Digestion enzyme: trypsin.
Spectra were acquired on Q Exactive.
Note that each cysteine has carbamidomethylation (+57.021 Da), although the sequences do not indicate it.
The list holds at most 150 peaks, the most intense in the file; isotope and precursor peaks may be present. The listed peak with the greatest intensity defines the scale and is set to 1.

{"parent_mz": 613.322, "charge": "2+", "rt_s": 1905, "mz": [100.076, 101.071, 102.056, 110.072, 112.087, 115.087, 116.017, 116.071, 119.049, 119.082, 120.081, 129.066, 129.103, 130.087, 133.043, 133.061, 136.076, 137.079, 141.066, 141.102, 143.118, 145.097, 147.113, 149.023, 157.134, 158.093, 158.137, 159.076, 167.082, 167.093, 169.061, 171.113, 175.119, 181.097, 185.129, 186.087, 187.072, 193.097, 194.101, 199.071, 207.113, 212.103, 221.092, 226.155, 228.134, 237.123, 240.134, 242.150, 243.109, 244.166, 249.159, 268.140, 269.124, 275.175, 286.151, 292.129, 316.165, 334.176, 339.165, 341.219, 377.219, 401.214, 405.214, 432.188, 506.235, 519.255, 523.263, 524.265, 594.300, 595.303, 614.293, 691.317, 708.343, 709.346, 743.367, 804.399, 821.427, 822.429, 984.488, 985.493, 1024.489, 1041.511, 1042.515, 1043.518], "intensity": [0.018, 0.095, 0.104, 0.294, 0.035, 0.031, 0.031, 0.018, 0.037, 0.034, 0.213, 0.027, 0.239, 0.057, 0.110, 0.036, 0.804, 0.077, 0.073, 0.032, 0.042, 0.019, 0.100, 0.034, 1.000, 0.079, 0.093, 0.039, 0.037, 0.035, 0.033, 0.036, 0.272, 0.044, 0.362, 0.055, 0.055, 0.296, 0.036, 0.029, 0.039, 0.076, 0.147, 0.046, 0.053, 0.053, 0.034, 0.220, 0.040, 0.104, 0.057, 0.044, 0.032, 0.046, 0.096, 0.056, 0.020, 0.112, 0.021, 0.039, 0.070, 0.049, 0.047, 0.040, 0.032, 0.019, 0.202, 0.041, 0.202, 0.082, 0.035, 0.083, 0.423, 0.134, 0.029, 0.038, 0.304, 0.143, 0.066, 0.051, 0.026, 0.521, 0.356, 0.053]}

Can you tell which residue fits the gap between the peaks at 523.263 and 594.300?
Gap of 71.037 observed, consistent with residue mass 71.037 for alanine (A).

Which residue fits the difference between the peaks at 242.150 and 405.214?
That is a gap of 163.064, so it matches tyrosine (Y) (residue mass 163.063).

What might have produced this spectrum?
AIGYLNAGYQR (almost certain, 99%)

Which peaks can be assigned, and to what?
101.071 (Q immonium) | 112.087 (R-NH3 immonium) | 129.066 (internal-AG) | 136.076 (Y immonium) | 137.079 (Y immonium 13C) | 143.118 (internal-IG-CO) | 157.134 (a2) | 158.093 (y1-NH3) | 158.137 (a2 13C) | 171.113 (internal-IG) | 175.119 (y1) | 185.129 (b2) | 186.087 (internal-NA) | 193.097 (internal-GY-CO) | 194.101 (internal-GY-CO 13C) | 221.092 (internal-GY) | 228.134 (internal-LN) | 242.150 (b3) | 243.109 (internal-NAG) | 286.151 (y2-NH3) | 292.129 (internal-YQ) | 334.176 (internal-IGY) | 377.219 (a4) | 405.214 (b4) | 506.235 (y4-NH3) | 523.263 (y4) | 524.265 (y4 13C) | 594.300 (y5) | 595.303 (y5 13C) | 691.317 (y6-NH3) | 708.343 (y6) | 709.346 (y6 13C) | 743.367 (b8-NH3) | 804.399 (y7-NH3) | 821.427 (y7) | 822.429 (y7 13C) | 984.488 (y8) | 985.493 (y8 13C) | 1024.489 (y9-NH3) | 1041.511 (y9) | 1042.515 (y9 13C) | 1043.518 (y9 13C2)